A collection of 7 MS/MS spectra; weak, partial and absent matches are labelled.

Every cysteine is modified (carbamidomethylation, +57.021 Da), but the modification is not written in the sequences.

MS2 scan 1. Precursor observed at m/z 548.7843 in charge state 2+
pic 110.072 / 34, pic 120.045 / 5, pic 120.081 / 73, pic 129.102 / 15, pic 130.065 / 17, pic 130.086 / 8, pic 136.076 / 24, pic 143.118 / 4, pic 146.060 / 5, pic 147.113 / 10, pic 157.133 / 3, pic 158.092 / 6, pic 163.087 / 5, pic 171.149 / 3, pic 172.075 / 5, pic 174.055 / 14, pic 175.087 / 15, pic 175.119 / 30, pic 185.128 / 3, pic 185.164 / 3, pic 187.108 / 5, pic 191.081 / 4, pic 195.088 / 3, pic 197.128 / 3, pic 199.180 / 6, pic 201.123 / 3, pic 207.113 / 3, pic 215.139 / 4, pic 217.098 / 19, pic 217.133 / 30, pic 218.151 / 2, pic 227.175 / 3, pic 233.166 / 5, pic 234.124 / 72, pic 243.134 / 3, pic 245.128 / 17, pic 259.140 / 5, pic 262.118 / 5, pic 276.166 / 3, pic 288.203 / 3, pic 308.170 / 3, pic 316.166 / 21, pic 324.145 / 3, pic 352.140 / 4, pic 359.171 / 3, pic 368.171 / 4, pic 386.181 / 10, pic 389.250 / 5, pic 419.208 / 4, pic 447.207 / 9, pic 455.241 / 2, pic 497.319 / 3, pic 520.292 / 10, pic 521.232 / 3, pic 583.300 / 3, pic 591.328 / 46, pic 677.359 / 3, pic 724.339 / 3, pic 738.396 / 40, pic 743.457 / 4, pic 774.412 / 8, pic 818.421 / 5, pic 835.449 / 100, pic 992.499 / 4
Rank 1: NFPFAMITR (0.99)
Identified fragments: 835.449 is y7; 120.081 is imm(F); 234.124 is a2; 591.328 is y5; 738.396 is y6; 175.119 is y1; 217.133 is int(FP-CO); 316.166 is int(PFA); 245.128 is int(FP); 520.292 is y4; 447.207 is int(PFAM); 158.092 is y1-NH3; 818.421 is y7-NH3; 389.250 is y3; 262.118 is b2; 259.140 is y2-NH3; 215.139 is int(IT); 276.166 is y2; 197.128 is int(IT-H2O); 359.171 is b3

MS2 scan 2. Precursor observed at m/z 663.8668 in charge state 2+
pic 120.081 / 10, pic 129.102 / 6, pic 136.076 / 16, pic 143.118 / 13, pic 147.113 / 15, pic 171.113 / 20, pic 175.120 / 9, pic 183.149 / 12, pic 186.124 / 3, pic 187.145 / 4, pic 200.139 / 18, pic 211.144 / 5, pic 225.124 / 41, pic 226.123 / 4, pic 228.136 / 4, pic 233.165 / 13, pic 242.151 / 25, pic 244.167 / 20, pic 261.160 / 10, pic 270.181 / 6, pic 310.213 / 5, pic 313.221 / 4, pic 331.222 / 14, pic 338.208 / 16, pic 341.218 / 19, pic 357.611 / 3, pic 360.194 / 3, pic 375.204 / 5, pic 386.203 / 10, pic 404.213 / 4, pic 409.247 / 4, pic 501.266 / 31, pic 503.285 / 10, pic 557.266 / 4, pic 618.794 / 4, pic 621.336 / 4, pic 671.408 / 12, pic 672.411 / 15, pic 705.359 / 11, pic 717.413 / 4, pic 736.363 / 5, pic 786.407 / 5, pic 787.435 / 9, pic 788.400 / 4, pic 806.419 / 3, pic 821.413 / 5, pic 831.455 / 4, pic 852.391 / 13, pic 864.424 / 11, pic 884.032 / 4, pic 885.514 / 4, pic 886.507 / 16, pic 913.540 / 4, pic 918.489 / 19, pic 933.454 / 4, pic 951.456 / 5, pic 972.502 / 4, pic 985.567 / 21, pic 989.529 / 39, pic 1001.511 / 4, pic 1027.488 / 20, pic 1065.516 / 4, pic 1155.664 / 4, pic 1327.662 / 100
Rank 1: (fo)-VPIASNTIVEQK (0.90)
Identified fragments: 225.124 is b2; 989.529 is y9; 918.489 is y8; 338.208 is b3; 147.113 is y1; 386.203 is y3-H2O; 503.285 is y4; 129.102 is y1-H2O; 310.213 is a3; 831.455 is y7; 409.247 is b4; 404.213 is y3; 972.502 is y9-NH3; 717.413 is y6

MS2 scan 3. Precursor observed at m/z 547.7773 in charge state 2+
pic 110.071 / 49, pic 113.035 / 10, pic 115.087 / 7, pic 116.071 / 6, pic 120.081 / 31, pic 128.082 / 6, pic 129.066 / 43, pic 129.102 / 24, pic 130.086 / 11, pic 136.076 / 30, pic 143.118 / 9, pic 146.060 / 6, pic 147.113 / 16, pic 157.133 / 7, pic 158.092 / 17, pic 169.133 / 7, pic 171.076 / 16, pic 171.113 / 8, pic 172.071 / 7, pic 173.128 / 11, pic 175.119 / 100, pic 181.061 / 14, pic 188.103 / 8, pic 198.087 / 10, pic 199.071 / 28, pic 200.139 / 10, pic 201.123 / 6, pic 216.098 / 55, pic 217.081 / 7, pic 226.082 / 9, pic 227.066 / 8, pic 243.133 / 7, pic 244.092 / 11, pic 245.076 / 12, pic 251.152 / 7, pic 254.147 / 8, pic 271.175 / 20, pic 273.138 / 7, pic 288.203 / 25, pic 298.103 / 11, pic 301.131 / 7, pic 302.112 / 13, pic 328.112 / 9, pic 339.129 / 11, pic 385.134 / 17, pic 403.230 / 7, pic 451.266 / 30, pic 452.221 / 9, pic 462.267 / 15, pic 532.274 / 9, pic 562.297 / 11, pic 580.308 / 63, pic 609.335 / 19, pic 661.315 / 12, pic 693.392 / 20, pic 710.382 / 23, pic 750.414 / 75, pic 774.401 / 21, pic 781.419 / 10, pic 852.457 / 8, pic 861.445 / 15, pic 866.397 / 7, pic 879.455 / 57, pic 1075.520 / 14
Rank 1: TNEGIEYLR (0.99)
Identified fragments: 175.119 is y1; 750.414 is y6; 580.308 is y4; 879.455 is y7; 216.098 is b2; 136.076 is imm(Y); 451.266 is y3; 199.071 is b2-NH3; 288.203 is y2; 271.175 is y2-NH3; 693.392 is y5; 158.092 is y1-NH3; 385.134 is b4-NH3; 861.445 is y7-H2O; 244.092 is int(NE); 562.297 is y4-H2O; 198.087 is b2-H2O; 143.118 is int(GI-CO); 328.112 is b3-NH3; 226.082 is int(NE-H2O); 188.103 is a2; 171.113 is int(GI); 243.133 is int(IE)

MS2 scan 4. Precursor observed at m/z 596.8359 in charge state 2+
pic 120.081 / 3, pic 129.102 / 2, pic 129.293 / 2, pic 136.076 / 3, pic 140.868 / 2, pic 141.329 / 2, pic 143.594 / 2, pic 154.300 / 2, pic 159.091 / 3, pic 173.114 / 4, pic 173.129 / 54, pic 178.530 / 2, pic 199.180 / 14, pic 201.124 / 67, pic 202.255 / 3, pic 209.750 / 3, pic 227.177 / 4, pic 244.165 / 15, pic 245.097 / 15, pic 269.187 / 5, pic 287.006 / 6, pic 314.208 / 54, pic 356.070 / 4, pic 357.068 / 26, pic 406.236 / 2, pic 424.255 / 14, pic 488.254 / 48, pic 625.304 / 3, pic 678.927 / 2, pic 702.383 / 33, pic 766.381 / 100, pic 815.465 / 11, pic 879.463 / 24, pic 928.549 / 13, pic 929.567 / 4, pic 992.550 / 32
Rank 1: SIIIYVPM(diox)PK (0.40)
Identified fragments: 766.381 is y6; 201.124 is b2; 314.208 is b3; 173.129 is a2; 992.550 is y8; 879.463 is y7; 244.165 is y2; 199.180 is int(II-CO); 227.177 is int(II); 136.076 is imm(Y); 129.102 is y1-H2O

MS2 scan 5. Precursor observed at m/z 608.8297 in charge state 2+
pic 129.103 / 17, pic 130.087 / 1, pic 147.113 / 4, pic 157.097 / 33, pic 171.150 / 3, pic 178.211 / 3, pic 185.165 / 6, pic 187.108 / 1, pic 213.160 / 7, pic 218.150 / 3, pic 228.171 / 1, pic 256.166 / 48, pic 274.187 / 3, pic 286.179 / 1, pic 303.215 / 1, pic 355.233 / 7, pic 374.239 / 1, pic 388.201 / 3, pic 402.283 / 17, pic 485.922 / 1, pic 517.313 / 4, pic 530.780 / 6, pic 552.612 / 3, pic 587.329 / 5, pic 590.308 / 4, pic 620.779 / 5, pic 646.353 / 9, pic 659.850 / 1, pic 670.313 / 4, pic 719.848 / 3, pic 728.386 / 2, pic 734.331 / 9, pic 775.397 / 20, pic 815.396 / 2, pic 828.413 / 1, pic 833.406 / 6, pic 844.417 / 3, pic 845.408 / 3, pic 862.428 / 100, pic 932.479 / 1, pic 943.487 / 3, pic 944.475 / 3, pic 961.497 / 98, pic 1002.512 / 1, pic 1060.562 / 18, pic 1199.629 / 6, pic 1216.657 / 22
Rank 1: (carb)-LVVSEEDVRK (0.80)
Identified fragments: 862.428 is y7; 961.497 is y8; 256.166 is b2; 157.097 is b1; 1216.657 is precursor; 775.397 is y6; 1060.562 is y9; 402.283 is y3; 129.103 is a1; 646.353 is y5; 355.233 is b3; 530.780 is y9²⁺; 147.113 is y1; 517.313 is y4; 844.417 is y7-H2O; 944.475 is y8-NH3; 943.487 is y8-H2O; 845.408 is y7-NH3; 388.201 is y6²⁺; 303.215 is y2; 228.171 is a2; 286.179 is int(VVS); 187.108 is int(VS); 130.087 is y1-NH3

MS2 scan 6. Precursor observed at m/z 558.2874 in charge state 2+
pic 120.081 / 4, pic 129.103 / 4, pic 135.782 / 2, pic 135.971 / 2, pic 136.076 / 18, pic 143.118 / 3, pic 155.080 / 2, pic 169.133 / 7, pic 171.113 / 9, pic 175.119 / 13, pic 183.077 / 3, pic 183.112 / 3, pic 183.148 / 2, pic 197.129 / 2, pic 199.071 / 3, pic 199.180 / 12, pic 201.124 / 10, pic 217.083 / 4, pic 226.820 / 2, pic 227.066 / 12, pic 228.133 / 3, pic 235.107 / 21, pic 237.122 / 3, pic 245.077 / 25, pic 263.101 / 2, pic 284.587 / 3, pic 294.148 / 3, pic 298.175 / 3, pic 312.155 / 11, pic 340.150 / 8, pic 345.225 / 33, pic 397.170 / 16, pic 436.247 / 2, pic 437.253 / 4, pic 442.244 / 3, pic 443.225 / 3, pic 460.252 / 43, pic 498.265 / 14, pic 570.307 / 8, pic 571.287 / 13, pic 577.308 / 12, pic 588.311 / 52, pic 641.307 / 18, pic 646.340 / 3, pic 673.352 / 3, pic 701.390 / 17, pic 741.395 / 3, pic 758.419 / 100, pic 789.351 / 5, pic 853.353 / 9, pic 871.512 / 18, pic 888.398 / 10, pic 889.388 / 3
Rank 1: EDIGLQN(deam)GIR (0.99)
Identified fragments: 758.419 is y7; 588.311 is y5; 460.252 is y4; 345.225 is y3; 245.077 is b2; 701.390 is y6; 397.170 is b4-H2O; 571.287 is y5-NH3; 175.119 is y1; 227.066 is b2-H2O; 171.113 is int(IG); 340.150 is b3-H2O; 217.083 is a2; 442.244 is y4-H2O; 741.395 is y7-NH3; 443.225 is y4-NH3; 143.118 is int(IG-CO)

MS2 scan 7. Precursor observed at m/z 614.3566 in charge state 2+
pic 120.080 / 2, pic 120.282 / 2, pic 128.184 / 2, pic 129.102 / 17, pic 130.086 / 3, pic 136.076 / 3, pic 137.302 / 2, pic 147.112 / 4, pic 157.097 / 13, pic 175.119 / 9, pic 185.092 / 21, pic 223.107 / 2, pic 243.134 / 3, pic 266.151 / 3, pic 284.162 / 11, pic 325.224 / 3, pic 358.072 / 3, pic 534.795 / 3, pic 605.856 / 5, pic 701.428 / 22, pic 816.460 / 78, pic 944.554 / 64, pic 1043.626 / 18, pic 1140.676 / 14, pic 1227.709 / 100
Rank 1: SPVKN(deam)NVLSLR (0.98)
Identified fragments: 1227.709 is precursor; 816.460 is y7; 944.554 is y8; 701.428 is y6; 185.092 is b2; 1043.626 is y9; 1140.676 is y10; 157.097 is a2; 284.162 is b3; 175.119 is y1; 325.224 is int(PVK); 266.151 is b3-H2O

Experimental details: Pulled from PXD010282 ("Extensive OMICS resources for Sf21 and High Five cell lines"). Species listed for the study: Spodoptera frugiperda and Trichoplusia ni. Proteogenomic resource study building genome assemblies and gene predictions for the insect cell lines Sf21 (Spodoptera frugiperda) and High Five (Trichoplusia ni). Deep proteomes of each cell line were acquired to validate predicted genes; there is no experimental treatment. The sample was digested using trypsin. Fragments with a clear isotope pattern were recalculated as singly charged ions.